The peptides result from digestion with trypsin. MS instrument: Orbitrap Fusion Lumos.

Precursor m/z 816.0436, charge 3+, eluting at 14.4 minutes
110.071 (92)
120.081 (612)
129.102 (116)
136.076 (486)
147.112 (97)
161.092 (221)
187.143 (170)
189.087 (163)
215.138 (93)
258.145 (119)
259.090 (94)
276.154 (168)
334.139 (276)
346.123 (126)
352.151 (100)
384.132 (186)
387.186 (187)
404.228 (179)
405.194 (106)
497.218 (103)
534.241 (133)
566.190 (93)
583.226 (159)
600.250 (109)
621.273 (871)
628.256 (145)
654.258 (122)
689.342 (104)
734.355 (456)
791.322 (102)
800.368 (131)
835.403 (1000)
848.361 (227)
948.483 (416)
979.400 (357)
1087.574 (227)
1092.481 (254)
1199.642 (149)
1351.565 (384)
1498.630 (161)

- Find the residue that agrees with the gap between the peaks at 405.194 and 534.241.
  The gap is 129.047, which matches glutamate (E), residue mass 129.043.

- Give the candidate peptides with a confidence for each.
  TSYIMDHMISDGFLTISEEEK (99%)

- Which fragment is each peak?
  147.112 -> y1+; 276.154 -> y2+; 405.194 -> y3+; 534.241 -> y4+; 621.273 -> y5+; 734.355 -> y6+; 835.403 -> y7+; 948.483 -> y8+; 189.087 -> b2+; 352.151 -> b3+; 848.361 -> b7+; 979.400 -> b8+; 1092.481 -> b9+; 1351.565 -> b12+; 1498.630 -> b13+; 129.102 -> y1-H2O+; 258.145 -> y2-H2O+; 387.186 -> y3-H2O+; 334.139 -> b3-H2O+; 161.092 -> a2+; 187.143 -> LT-CO internal; 215.138 -> LT internal; 259.090 -> EE internal; 346.123 -> SEE internal; 384.132 -> MDH internal; 497.218 -> IMDH internal; 110.071 -> immonium H; 120.081 -> immonium F; 136.076 -> immonium Y

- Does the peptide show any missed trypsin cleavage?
  No site was missed.